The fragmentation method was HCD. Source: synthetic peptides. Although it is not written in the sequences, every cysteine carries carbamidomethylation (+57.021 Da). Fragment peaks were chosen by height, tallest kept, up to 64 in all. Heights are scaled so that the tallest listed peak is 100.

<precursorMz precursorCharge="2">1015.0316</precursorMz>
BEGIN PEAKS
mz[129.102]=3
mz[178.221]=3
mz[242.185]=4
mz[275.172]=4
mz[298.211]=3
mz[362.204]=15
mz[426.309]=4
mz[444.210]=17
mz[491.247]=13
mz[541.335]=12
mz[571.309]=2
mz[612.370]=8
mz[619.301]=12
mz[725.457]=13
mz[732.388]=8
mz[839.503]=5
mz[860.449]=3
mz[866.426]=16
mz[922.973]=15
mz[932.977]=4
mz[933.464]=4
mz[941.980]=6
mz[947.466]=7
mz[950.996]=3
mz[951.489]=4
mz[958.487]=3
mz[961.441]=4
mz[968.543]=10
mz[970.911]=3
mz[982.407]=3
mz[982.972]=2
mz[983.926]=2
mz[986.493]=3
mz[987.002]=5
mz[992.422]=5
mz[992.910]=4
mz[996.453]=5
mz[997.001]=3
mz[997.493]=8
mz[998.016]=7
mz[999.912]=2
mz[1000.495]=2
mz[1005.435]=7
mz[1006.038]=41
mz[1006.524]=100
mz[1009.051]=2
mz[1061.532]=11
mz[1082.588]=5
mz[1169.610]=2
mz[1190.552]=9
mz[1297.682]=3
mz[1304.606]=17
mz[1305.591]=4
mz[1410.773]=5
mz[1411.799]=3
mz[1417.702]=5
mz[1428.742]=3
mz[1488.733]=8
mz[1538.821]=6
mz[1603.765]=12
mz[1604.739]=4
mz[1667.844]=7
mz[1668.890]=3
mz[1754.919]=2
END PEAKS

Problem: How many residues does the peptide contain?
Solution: Length: 18 residues.

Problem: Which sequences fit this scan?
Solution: IAIKDALNENSQLQESQK [very high]

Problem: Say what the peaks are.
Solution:
mz,ion
1006.524,prec-NH3^2
1006.038,prec-H2O^2
1304.606,y11
866.426,y15^2
362.204,y3
922.973,y16^2
725.457,b7
491.247,y4
541.335,b5
1603.765,y14
619.301,y5
1061.532,y9
968.543,b9
1190.552,y10
732.388,y6
612.370,b6
1488.733,y13
1667.844,b15
947.466,y8
1538.821,b14
941.980,b17^2
1417.702,y12
1410.773,b13
1082.588,b10
839.503,b8
933.464,b17-NH3^2
426.309,b4
275.172,y2
932.977,b17-H2O^2
242.185,internal IK
1297.682,b12
298.211,b3
129.102,y1-H2O
860.449,y7
958.487,y17^2
1754.919,b16
1169.610,b11

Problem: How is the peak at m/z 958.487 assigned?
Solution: m/z 958.487 is labelled y17^2, which refers to the last 17 residues (AIKDALNENSQLQESQK), charge 2+.

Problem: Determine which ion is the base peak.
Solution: mz=1006.524; ion=prec-NH3^2; description=the whole peptide after loss of ammonia

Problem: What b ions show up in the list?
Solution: b3, b4, b5, b6, b7, b8, b9, b10, b11, b12, b13, b14, b15, b16 and b17.